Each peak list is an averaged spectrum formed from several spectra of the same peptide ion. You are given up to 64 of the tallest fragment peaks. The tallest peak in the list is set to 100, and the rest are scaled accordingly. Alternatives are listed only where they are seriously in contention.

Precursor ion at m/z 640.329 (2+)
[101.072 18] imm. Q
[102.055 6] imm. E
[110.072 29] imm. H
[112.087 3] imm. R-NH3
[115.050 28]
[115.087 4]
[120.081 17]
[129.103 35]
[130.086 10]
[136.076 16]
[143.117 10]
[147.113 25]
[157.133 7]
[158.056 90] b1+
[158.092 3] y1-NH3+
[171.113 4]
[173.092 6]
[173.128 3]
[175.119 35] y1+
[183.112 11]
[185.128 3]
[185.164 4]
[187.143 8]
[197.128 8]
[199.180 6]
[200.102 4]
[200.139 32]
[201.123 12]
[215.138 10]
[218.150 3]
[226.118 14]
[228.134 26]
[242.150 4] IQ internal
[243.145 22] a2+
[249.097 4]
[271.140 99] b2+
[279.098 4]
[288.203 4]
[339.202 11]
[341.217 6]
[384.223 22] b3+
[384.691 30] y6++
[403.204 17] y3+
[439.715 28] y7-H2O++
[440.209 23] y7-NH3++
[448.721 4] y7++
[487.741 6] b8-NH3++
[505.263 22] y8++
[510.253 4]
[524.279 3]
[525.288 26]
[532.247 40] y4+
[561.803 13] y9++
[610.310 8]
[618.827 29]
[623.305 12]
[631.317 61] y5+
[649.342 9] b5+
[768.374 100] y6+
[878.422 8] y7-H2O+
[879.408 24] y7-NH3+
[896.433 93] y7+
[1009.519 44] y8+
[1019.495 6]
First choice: (carb)-NIIQHVENNR
Chance of being right: 99%
Modifications: carbamylation on the N-terminus
Calculated monoisotopic mass: 1278.6429 Da
Matched intensity: 67%
From protein: Dihydroneopterin triphosphate 2'-epimerase (folX, P0AC19)
Position in protein: 63-72

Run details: The sample was prepared from Escherichia coli. These are HCD spectra.